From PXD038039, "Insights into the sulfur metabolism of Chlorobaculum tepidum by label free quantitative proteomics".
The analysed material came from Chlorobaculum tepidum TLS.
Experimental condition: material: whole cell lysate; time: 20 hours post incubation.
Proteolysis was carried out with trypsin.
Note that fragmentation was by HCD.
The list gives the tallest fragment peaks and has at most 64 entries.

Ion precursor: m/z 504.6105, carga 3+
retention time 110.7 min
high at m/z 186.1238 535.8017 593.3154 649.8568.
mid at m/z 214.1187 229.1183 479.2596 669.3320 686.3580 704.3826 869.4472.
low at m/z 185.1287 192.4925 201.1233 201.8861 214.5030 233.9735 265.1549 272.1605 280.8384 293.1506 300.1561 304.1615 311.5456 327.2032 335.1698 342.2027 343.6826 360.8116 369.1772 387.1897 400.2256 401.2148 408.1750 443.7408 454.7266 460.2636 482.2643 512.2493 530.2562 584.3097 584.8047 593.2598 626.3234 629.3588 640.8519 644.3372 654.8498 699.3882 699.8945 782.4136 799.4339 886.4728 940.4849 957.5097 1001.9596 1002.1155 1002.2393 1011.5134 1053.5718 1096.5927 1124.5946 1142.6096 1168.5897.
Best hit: NVIDLASLPERER (very strong, 99%)
Modified residues: none
Formula: C64H110N20O22
Monoisotopic mass: 1510.8104 Da
Error: -0.5 ppm
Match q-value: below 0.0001
Organism: Chlorobaculum tepidum
Neutral mass: 1510.810 Da
Matched peaks:
- 649.86: y11^2
- 186.12: a2
- 535.80: y9^2
- 593.32: y10^2
- 214.12: b2
- 669.33: y5-17
- 479.26: y8^2
- 229.12: int ID
- 686.36: y5
- 869.45: y7-17
- 201.12: int SL
- 940.48: y8-17
- 343.68: y5^2
- 886.47: y7
- 443.74: y7^2
- 640.85: y11-18^2
- 584.80: y10-17^2
- 300.16: int DLA
- 400.23: y6^2
- 699.89: y12^2 M+1
- 1053.57: y9-17
- 387.19: int DLAS
- 272.16: int LAS
- 460.26: y3
- 342.20: int IDL
- 782.41: y6-17
- 335.17: y5-17^2
- 957.51: y8
- 304.16: y2
- 185.13: int LA
- 699.39: y12^2
- 584.31: y10-18^2
- 327.20: b3
- 1168.59: y10-17
- 512.25: int PERE